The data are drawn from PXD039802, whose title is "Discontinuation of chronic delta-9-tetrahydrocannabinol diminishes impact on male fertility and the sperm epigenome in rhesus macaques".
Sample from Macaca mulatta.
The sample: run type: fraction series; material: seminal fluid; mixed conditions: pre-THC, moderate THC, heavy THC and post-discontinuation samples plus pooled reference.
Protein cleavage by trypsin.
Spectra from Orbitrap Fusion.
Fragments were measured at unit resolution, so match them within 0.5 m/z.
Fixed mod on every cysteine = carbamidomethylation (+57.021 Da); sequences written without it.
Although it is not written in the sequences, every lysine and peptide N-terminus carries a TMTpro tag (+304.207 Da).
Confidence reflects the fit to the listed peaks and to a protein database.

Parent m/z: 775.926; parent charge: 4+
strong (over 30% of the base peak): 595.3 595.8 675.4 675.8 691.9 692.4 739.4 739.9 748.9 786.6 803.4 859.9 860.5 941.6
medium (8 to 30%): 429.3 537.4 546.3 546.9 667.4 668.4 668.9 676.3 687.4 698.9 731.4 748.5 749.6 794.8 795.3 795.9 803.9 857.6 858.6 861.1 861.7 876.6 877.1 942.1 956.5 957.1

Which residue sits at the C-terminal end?
K, that is, lysine.

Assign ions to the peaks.
* 546.3 = a3 or b8^2
* 675.4 = y8^2
* 687.4 = y3 or b4
* 691.9 = b10^2
* 739.4 = y9^2 or b11-H2O^2
* 748.5 = b11^2
* 786.6 = b5
* 803.4 = y10^2
* 857.6 = b6
* 858.6 = b6 iso1
* 859.9 = y11^2
* 876.6 = b13^2
* 941.6 = y12^2
* 956.5 = b14^2

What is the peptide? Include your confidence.
GLVLVAFSQYLQQCPFEEHVK
ID confidence: 99%

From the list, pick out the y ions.
y8, y10, y11 and y12.

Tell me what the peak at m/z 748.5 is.
m/z 748.5 is b11^2: the first 11 residues (GLVLVAFSQYL), charge 2+.